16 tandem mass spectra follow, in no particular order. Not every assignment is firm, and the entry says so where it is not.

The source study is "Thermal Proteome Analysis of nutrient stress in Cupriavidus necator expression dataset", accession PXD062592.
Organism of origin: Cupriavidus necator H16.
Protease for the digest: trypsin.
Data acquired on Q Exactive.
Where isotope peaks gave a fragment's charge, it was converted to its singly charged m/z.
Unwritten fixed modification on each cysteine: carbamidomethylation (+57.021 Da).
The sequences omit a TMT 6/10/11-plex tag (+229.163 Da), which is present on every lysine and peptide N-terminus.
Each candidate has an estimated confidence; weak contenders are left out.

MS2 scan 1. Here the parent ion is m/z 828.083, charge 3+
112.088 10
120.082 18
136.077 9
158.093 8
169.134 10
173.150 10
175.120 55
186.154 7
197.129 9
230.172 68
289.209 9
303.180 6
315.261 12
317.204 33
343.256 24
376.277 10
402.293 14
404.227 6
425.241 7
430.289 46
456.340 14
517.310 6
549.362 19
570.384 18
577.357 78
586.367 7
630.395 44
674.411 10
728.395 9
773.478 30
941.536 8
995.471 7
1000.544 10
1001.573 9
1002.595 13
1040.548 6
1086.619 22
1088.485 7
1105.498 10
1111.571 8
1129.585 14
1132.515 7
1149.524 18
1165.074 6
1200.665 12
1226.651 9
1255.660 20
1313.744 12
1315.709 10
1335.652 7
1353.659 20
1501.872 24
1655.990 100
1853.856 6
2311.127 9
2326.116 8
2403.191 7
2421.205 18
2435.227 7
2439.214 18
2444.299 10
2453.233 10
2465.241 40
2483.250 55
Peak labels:
175.120 → y1
303.180 → y2
404.227 → y3
517.310 → y4
630.395 → y5
1000.544 → y9
1129.585 → y10
317.204 → b1
430.289 → b2
577.357 → b3
674.411 → b4
773.478 → b5
1353.659 → b11
158.093 → y1-NH3
728.395 → y6-NH3
1111.571 → y10-H2O
1335.652 → b11-H2O
289.209 → a1
402.293 → a2
549.362 → a3
169.134 → internal PV-CO
197.129 → internal PV
425.241 → internal PVID
112.088 → imm. R-NH3
120.082 → imm. F
230.172 → tag ion
Top hit: SLFPVIDAAGDEPSADLLTQR with a calcium ion in place of two protons (+37.947 Da) (unlocalised)
Match confidence: low, 45%
Also possible: SIFPVIDAAGDEPSADLLTQR and a calcium ion in place of two protons (+37.947 Da), position not fixed by the fragments (low, 45%)
The I/L forms fit the peaks equally well.

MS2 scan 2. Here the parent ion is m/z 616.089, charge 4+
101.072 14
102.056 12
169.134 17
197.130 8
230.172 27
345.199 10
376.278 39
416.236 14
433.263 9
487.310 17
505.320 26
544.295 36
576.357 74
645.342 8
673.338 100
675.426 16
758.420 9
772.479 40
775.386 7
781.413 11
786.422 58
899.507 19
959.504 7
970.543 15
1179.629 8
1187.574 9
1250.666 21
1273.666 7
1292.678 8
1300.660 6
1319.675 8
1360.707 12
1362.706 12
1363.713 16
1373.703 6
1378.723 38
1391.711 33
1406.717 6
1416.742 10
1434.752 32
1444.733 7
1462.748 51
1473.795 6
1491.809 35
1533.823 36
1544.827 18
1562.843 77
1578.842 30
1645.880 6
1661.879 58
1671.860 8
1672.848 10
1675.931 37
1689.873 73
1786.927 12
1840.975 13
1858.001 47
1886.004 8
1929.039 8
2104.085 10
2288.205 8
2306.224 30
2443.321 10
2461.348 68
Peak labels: -
Top hit: unassigned

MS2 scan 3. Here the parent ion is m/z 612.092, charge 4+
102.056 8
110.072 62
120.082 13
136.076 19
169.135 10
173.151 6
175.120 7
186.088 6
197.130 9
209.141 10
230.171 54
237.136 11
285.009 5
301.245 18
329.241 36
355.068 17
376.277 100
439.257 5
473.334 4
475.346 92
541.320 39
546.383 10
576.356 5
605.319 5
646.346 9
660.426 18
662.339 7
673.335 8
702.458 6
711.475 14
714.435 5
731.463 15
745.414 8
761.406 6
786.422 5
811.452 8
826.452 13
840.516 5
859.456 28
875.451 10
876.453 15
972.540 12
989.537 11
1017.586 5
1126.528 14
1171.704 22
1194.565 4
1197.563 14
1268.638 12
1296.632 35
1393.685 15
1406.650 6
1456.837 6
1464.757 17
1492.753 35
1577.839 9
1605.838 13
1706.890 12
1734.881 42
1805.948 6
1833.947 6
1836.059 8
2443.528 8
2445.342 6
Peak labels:
376.277 → y1
475.346 → y2
711.475 → y4
840.516 → y5
1456.837 → y11
329.241 → b1
541.320 → b3
826.452 → b6
1126.528 → b8
1197.563 → b9
1296.632 → b10
1393.685 → b11
1492.753 → b12
1605.838 → b13
1734.881 → b14
1833.947 → b15
859.456 → y13-NH3++
301.245 → a1
1268.638 → a10
1464.757 → a12
1577.839 → a13
1706.890 → a14
1805.948 → a15
2445.342 → precursor
169.135 → internal VP-CO
197.130 → internal VP
209.141 → internal VH-CO
237.136 → internal VH
439.257 → internal PVIE
102.056 → imm. E
110.072 → imm. H
136.076 → imm. Y
230.171 → tag ion
Top hit: VPDIGDYDAVPVIEVHVK, carrying a sodium ion in place of a proton (+21.982 Da) at an undetermined site
Match confidence: high, 90%

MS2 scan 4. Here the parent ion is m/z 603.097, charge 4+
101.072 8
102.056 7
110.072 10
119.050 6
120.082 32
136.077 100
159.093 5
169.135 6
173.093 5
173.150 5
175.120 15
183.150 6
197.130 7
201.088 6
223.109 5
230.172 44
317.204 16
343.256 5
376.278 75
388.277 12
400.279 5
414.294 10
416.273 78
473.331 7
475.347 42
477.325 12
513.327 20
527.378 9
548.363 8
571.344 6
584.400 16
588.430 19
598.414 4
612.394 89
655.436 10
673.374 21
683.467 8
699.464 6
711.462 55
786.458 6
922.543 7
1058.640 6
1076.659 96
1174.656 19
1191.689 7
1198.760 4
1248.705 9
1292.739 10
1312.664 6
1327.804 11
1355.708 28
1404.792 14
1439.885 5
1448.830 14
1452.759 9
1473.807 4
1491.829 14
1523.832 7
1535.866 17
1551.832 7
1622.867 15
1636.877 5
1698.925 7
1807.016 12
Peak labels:
376.278 → y1
475.347 → y2
588.430 → y3
1191.689 → y9
1292.739 → y10
1448.830 → y12
1535.866 → y13
1698.925 → y14
317.204 → b1
416.273 → b2
513.327 → b3
612.394 → b4
711.462 → b5
1355.708 → b11
1452.759 → b12
1551.832 → b13
1622.867 → b14
699.464 → y4-NH3
388.277 → a2
584.400 → a4
683.467 → a5
1523.832 → a13
169.135 → internal VP-CO
197.130 → internal VP
101.072 → imm. Q
136.077 → imm. Y
230.172 → tag ion
Top hit: SVPVVYSGVTDPVAAQLVK, carrying a sodium ion in place of a proton (+21.982 Da) at an undetermined site
Match confidence: high, 90%
From protein: ABC transporter substrate-binding protein (H16_A1399, Q0KBT6)
Taxon: Cupriavidus necator

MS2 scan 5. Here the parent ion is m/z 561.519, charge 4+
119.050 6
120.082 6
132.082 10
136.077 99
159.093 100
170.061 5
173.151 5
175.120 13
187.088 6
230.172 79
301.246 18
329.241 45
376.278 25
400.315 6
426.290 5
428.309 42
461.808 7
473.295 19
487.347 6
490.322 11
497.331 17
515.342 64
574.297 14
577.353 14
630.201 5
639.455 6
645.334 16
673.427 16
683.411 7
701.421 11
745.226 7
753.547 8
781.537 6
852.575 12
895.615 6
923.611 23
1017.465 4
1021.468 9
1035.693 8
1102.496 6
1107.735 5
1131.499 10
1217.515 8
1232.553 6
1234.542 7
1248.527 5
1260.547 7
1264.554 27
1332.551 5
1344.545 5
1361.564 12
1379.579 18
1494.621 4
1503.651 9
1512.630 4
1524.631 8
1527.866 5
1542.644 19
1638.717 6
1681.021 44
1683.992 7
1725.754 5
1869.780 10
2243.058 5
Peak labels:
376.278 → y1
490.322 → y2
577.353 → y3
1264.554 → y8
1379.579 → y9
1542.644 → y10
329.241 → b1
428.309 → b2
515.342 → b3
701.421 → b4
1260.547 → b8
1503.651 → b10
473.295 → y2-NH3
1361.564 → y9-H2O
1524.631 → y10-H2O
497.331 → b3-H2O
683.411 → b4-H2O
301.246 → a1
400.315 → a2
487.347 → a3
673.427 → a4
1232.553 → a8
2243.058 → precursor
136.077 → imm. Y
159.093 → imm. W
230.172 → tag ion
Top hit: VVSWYDNEWGYSNK plus a calcium ion in place of two protons (+37.947 Da), site not determined
Match confidence: high, 90%
From protein: Glyceraldehyde-3-phosphate dehydrogenase (gapA, Q0K700)
Taxon: Cupriavidus necator

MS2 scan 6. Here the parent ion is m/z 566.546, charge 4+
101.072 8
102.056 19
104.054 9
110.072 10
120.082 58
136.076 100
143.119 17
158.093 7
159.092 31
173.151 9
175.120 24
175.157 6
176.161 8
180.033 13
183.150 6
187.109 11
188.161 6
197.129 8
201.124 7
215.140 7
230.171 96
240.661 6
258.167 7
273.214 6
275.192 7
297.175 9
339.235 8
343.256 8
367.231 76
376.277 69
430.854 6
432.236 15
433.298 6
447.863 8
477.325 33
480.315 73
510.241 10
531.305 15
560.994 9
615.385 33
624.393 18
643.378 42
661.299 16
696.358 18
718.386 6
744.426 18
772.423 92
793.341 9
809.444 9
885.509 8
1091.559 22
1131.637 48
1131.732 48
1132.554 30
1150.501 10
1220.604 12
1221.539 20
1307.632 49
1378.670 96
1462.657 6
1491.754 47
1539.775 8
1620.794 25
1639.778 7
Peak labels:
376.277 → y1
477.325 → y2
624.393 → y3
1091.559 → y7
1220.604 → y8
1307.632 → y9
1378.670 → y10
1491.754 → y11
1620.794 → y12
367.231 → b1
480.315 → b2
240.661 → b2++
643.378 → b3
772.423 → b4
885.509 → b5
1639.778 → b12
339.235 → a1
615.385 → a3
744.426 → a4
101.072 → imm. Q
102.056 → imm. E
110.072 → imm. H
120.082 → imm. F
136.076 → imm. Y
230.171 → tag ion
Top hit: HLYEIASETQSEFTK with a sodium ion in place of a proton (+21.982 Da); the site is not settled
Match confidence: high, 90%
From protein: Phasin (phaP1, Q0KBV4)
Taxon: Cupriavidus necator

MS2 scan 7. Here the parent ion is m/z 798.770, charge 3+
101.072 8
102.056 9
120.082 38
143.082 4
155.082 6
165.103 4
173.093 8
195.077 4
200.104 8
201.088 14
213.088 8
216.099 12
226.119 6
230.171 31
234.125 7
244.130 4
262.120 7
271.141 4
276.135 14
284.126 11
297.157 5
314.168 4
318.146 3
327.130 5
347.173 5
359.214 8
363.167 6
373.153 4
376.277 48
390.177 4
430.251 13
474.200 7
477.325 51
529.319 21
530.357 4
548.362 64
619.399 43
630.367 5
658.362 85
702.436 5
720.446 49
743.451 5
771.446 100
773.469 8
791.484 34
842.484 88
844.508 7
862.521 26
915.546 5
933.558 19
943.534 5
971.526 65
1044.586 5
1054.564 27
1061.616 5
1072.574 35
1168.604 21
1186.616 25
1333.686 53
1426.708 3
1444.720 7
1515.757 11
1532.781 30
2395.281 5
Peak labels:
376.277 → y1
477.325 → y2
548.362 → y3
619.399 → y4
720.446 → y5
791.484 → y6
862.521 → y7
933.558 → y8
1061.616 → y9
359.214 → b1
430.251 → b2
529.319 → b3
658.362 → b4
771.446 → b5
842.484 → b6
971.526 → b7
1072.574 → b8
1186.616 → b9
1333.686 → b10
1532.781 → b12
702.436 → y5-H2O
773.469 → y6-H2O
844.508 → y7-H2O
915.546 → y8-H2O
1044.586 → y9-NH3
1054.564 → b8-H2O
1168.604 → b9-H2O
1444.720 → b11-NH3
1515.757 → b12-NH3
630.367 → a4
743.451 → a5
943.534 → a7
143.082 → internal AA
155.082 → internal AT-H2O
173.093 → internal AT
200.104 → internal QA
201.088 → internal AE
216.099 → internal TN
226.119 → internal AAT-H2O
234.125 → internal NF-CO
244.130 → internal AAT
262.120 → internal NF
271.141 → internal QAA
276.135 → internal FQ
347.173 → internal FQA
363.167 → internal TNF
390.177 → internal NFQ
101.072 → imm. Q
102.056 → imm. E
120.082 → imm. F
230.171 → tag ion
Top hit: Q[Deamidated]AVEIAETNFQAAATAATK
Match confidence: very high, 99%
From protein: Phasin (phaP1, Q0KBV4)
Taxon: Cupriavidus necator

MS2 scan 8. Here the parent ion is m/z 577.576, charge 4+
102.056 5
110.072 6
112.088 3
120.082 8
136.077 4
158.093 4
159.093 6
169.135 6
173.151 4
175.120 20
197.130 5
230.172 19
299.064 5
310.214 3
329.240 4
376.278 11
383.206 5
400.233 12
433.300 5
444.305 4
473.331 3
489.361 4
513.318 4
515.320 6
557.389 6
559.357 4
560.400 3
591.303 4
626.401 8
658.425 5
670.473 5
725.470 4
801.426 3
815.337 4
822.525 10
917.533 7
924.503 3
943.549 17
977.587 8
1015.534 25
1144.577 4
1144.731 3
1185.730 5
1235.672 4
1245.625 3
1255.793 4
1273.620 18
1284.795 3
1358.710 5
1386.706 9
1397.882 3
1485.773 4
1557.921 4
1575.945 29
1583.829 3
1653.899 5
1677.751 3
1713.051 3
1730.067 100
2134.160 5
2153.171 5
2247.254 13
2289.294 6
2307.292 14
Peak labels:
175.120 → y1
400.233 → y3
513.318 → y4
626.401 → y5
725.470 → y6
822.525 → y7
977.587 → b5
1144.577 → b6
1273.620 → b7
1386.706 → b8
1485.773 → b9
158.093 → y1-NH3
383.206 → y3-NH3
1245.625 → a7
1358.710 → a8
2307.292 → precursor
310.214 → internal IVP
102.056 → imm. E
112.088 → imm. R-NH3
120.082 → imm. F
230.172 → tag ion
Top hit: AGKFDEEIVPVLIPQR and a calcium ion in place of two protons (+37.947 Da), position not fixed by the fragments
Match confidence: high, 90%
From protein: Acetyl-CoA acetyltransferase (phaA, P14611)
Taxon: Cupriavidus necator

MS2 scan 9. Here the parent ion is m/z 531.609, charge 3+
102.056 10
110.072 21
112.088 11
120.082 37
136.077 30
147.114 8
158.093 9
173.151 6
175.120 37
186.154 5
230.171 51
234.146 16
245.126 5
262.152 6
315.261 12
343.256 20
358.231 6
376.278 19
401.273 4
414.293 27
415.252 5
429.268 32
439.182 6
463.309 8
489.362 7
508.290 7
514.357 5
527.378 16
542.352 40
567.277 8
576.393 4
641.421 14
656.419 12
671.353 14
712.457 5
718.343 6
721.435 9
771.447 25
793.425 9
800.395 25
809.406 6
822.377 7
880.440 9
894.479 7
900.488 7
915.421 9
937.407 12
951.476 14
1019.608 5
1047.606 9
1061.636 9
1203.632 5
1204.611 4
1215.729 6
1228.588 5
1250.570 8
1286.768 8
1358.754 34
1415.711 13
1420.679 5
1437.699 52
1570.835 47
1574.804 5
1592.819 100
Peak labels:
175.120 → y1
262.152 → y2
508.290 → y4
671.353 → y5
800.395 → y6
937.407 → y7
1250.570 → y10
343.256 → b1
414.293 → b2
527.378 → b3
656.419 → b4
793.425 → b5
158.093 → y1-NH3
245.126 → y2-NH3
315.261 → a1
1592.819 → precursor
102.056 → imm. E
112.088 → imm. R-NH3
120.082 → imm. F
136.077 → imm. Y
230.171 → tag ion
Top hit: IALEDEYFVSR with a sodium ion in place of a proton (+21.982 Da) (unlocalised)
Match confidence: high, 90%
From protein: Citrate synthase (cisY, Q0K8G2)
Taxon: Cupriavidus necator

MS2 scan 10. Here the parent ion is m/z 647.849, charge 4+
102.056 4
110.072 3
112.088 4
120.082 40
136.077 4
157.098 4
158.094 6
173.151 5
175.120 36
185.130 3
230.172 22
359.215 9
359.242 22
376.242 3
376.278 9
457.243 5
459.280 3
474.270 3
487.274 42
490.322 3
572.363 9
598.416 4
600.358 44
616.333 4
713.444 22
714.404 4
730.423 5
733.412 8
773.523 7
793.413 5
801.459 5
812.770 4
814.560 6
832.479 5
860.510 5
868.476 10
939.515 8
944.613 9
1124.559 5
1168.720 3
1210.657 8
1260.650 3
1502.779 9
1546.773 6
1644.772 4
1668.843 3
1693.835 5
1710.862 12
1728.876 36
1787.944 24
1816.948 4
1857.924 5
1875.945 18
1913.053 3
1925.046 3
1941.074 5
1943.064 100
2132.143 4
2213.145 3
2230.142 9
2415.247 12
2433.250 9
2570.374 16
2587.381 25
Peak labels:
175.120 → y1
359.242 → y3
474.270 → y4
944.613 → y6
1260.650 → y8
1502.779 → y10
1728.876 → y12
1875.945 → y13
359.215 → b1
487.274 → b2
600.358 → b3
713.444 → b4
860.510 → b5
1644.772 → b11
2230.142 → b14
158.094 → y1-NH3
457.243 → y4-NH3
1710.862 → y12-H2O
1857.924 → y13-H2O
459.280 → a2
572.363 → a3
185.130 → internal AL
102.056 → imm. E
112.088 → imm. R-NH3
120.082 → imm. F
136.077 → imm. Y
230.172 → tag ion
Top hit: EQIIFPEIEYDKIDALR + a calcium ion in place of two protons (+37.947 Da) (site open)
Match confidence: high, 90%
From protein: Large ribosomal subunit protein uL5 (rplE, Q0K631)
Taxon: Cupriavidus necator

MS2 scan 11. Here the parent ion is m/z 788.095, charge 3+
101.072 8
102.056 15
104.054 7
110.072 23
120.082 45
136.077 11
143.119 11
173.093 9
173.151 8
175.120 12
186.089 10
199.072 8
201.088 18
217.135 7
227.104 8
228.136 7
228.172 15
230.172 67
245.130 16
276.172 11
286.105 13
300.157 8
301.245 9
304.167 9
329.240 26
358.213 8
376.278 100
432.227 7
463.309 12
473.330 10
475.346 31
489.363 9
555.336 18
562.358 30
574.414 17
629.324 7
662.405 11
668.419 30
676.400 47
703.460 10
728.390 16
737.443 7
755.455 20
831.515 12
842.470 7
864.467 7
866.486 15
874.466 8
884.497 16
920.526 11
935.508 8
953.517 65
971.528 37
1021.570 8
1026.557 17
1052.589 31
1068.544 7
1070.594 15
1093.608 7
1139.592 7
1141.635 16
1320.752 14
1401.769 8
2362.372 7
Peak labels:
376.278 → y1
562.358 → y2
676.400 → y3
920.526 → y5
1021.570 → y6
329.240 → b1
555.336 → b3
668.419 → b4
755.455 → b5
884.497 → b6
971.528 → b7
1070.594 → b8
1141.635 → b9
737.443 → b5-H2O
866.486 → b6-H2O
953.517 → b7-H2O
1052.589 → b8-H2O
301.245 → a1
173.093 → internal AT
201.088 → internal AE
227.104 → internal PQ[Deamidated]
228.136 → internal LN
300.157 → internal VAE
102.056 → imm. E
104.054 → imm. M
230.172 → tag ion
Top hit: VPQ[Deamidated]LSESVAEATMLNWK
Match confidence: very high, 98%
From protein: Dihydrolipoyllysine-residue succinyltransferase component of 2-oxoglutarate dehydrogenase complex (sucB, P52993)
Taxon: Cupriavidus necator

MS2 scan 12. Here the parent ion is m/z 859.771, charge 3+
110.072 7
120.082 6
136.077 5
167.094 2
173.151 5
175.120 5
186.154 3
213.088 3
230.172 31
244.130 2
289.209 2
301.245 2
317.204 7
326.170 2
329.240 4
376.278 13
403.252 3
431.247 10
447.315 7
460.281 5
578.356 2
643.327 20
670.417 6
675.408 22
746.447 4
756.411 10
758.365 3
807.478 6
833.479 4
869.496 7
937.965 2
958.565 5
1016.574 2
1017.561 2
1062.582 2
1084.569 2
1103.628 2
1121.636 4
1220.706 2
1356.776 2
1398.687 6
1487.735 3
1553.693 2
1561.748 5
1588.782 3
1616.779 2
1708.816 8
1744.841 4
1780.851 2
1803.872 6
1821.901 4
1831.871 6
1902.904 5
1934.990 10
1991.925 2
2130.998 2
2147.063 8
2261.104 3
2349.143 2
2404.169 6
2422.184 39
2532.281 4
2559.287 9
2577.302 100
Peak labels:
376.278 → y1
447.315 → y2
578.356 → y3
675.408 → y4
746.447 → y5
833.479 → y6
1062.582 → y8
1398.687 → y12
1561.748 → y13
1708.816 → y14
1821.901 → y15
1934.990 → y16
2147.063 → y18
2261.104 → y19
317.204 → b1
431.247 → b2
643.327 → b4
756.411 → b5
869.496 → b6
1016.574 → b7
1616.779 → b13
1744.841 → b14
1831.871 → b15
1902.904 → b16
2130.998 → b18
1803.872 → y15-H2O
289.209 → a1
403.252 → a2
1588.782 → a13
2577.302 → precursor
213.088 → internal PD
326.170 → internal PDI
120.082 → imm. F
136.077 → imm. Y
230.172 → tag ion
Top hit: SNPDIIFYGGAETQSAPMAK plus a sodium ion in place of a proton (+21.982 Da), site not determined
Match confidence: high, 90%
From protein: ABC-type transporter, periplasmic component: HAAT family (H16_A3630, Q0K5N4)
Taxon: Cupriavidus necator

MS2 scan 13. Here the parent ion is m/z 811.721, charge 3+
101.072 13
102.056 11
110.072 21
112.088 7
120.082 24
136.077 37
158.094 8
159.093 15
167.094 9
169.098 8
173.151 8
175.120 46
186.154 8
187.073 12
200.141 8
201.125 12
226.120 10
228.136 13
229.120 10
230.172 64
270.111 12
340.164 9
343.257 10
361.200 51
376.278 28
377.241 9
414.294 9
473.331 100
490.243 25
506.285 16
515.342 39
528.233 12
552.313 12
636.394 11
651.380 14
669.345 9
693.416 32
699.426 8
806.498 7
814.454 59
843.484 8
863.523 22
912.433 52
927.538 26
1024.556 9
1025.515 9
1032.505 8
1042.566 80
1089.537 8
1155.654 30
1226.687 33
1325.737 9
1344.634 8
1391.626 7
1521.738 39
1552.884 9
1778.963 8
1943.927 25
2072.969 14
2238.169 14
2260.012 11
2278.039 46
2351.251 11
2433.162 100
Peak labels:
175.120 → y1
361.200 → y2
490.243 → y3
1089.537 → y9
1521.738 → y13
377.241 → b1
506.285 → b2
669.345 → b3
912.433 → b5
1025.515 → b6
1344.634 → b9
1943.927 → b15
2072.969 → b16
158.094 → y1-NH3
1391.626 → y12-NH3
2433.162 → precursor
101.072 → imm. Q
102.056 → imm. E
112.088 → imm. R-NH3
120.082 → imm. F
136.077 → imm. Y
159.093 → imm. W
230.172 → tag ion
Top hit: FEYQDIPAELQATADEWR + a sodium ion in place of a proton (+21.982 Da) (site open)
Match confidence: high, 90%
From protein: Elongation factor G (fusA, Q0K611)
Taxon: Cupriavidus necator

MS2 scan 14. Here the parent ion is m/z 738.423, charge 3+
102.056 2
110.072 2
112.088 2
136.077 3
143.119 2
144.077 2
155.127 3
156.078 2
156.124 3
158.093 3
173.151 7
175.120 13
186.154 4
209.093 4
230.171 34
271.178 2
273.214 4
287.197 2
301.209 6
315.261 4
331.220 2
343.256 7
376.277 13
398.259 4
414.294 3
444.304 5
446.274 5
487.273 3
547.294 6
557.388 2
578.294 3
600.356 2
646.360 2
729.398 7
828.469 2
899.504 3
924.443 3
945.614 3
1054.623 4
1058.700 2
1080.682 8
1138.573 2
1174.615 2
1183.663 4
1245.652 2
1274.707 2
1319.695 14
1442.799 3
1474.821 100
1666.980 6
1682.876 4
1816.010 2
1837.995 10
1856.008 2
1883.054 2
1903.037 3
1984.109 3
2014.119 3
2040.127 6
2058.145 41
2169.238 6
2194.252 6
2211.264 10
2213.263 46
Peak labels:
376.277 → y1
945.614 → y4
1058.700 → y5
1666.980 → y11
1883.054 → y13
331.220 → b1
547.294 → b3
646.360 → b4
1837.995 → b13
729.398 → b5-H2O
2213.263 → precursor
230.171 → tag ion
Top hit: TTDVTGSIELPKDK and a sodium ion in place of a proton (+21.982 Da), position not fixed by the fragments
Match confidence: low, 40%
Also possible: anything else (low, 60%)

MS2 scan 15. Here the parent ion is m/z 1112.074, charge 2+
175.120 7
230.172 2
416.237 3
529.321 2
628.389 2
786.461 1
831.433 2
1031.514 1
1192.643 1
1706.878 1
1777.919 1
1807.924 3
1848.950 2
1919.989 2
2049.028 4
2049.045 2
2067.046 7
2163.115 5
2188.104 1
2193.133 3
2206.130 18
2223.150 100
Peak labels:
175.120 → y1
831.433 → y8
1031.514 → y10
1807.924 → y18
416.237 → b2
529.321 → b3
628.389 → b4
786.461 → b6
1192.643 → b10
1706.878 → b15
1777.919 → b16
1848.950 → b17
1919.989 → b18
2049.028 → b19
2223.150 → precursor
230.172 → tag ion
Top hit: GELVSAIAAEAELSNAAAER with a sodium ion in place of a proton (+21.982 Da); the site is not settled
Match confidence: high, 90%
From protein: DNA-binding protein HU family (hupB3, Q0K1U9)
Taxon: Cupriavidus necator

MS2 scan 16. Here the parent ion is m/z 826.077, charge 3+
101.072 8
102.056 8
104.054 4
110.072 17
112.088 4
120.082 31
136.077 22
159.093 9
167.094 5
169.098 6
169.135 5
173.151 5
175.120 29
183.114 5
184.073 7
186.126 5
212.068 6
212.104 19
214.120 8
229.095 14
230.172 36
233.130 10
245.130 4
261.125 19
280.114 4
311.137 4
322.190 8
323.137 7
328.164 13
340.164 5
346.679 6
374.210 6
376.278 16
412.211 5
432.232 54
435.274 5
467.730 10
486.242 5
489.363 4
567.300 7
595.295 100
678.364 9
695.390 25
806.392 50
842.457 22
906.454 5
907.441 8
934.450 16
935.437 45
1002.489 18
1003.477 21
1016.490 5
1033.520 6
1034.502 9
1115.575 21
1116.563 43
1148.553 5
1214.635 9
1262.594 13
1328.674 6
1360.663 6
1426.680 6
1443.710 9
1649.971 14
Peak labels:
175.120 → y1
322.190 → y2
435.274 → y3
695.390 → y5
842.457 → y6
1002.489 → y7
1115.575 → y8
1214.635 → y9
1328.674 → y10
1443.710 → y11
432.232 → b2
595.295 → b3
806.392 → b5
934.450 → b6
1033.520 → b7
1148.553 → b8
1262.594 → b9
678.364 → y5-NH3
1426.680 → y11-NH3
1016.490 → b7-NH3
567.300 → a3
906.454 → a6
186.126 → internal NV-CO
212.104 → internal PN
214.120 → internal NV
233.130 → internal YP-CO
245.130 → internal FP
261.125 → internal YP
340.164 → internal PNQ
374.210 → internal PYI
101.072 → imm. Q
112.088 → imm. R-NH3
120.082 → imm. F
136.077 → imm. Y
230.172 → tag ion
Top hit: SDYPNQVN[Deamidated]NVLCFPYIFR
Match confidence: high, 90%
From protein: Malic enzyme (NADP) (maeB, Q0KCX7)
Taxon: Cupriavidus necator